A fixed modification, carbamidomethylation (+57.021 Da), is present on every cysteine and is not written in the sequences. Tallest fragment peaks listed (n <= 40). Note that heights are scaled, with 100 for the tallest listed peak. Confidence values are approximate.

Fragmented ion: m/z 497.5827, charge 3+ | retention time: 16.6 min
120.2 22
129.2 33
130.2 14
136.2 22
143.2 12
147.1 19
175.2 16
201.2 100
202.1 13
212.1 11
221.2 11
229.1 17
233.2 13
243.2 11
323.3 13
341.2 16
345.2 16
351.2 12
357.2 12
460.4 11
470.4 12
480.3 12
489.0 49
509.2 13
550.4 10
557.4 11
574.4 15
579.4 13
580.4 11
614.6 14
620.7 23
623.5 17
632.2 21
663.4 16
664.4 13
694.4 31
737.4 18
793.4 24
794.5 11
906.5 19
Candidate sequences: {"DINNQLVDTHGHK": "99%"}
Modified residues: none
Error: -0.7 ppm
Backbone bonds with an ion: 7 of 12
Precursor neutral mass: 1489.726 Da
Identified fragments:
120.2 22 ?
129.2 33 y1-H2O+
130.2 14 ?
136.2 22 ?
143.2 12 ?
147.1 19 y1+
175.2 16 ?
201.2 100 a2+
202.1 13 ?
212.1 11 ?
221.2 11 ?
229.1 17 b2+
233.2 13 ?
243.2 11 ?
323.3 13 y3-H2O+
341.2 16 y3+
345.2 16 ?
351.2 12 ?
357.2 12 ?
460.4 11 ?
470.4 12 ?
480.3 12 ?
489.0 49 ?
509.2 13 ?
550.4 10 ?
557.4 11 ?
574.4 15 ?
579.4 13 y5+
580.4 11 ?
614.6 14 ?
620.7 23 ?
623.5 17 ?
632.2 21 y11++
663.4 16 ?
664.4 13 ?
694.4 31 y6+
737.4 18 ?
793.4 24 y7+
794.5 11 y7+ isotope
906.5 19 y8+

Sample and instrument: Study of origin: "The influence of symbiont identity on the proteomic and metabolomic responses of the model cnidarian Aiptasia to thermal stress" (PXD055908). In terms of species, the sample is from Exaiptasia diaphana. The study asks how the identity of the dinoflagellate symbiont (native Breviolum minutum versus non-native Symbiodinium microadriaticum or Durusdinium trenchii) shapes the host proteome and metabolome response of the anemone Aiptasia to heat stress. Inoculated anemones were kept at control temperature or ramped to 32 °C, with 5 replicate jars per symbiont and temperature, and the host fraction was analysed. Sample details: material: host tissue fraction (symbionts removed). Digested with trypsin. Spectra were recorded on Orbitrap Fusion Lumos using HCD fragmentation. Fragment m/z values are accurate only to about 0.5.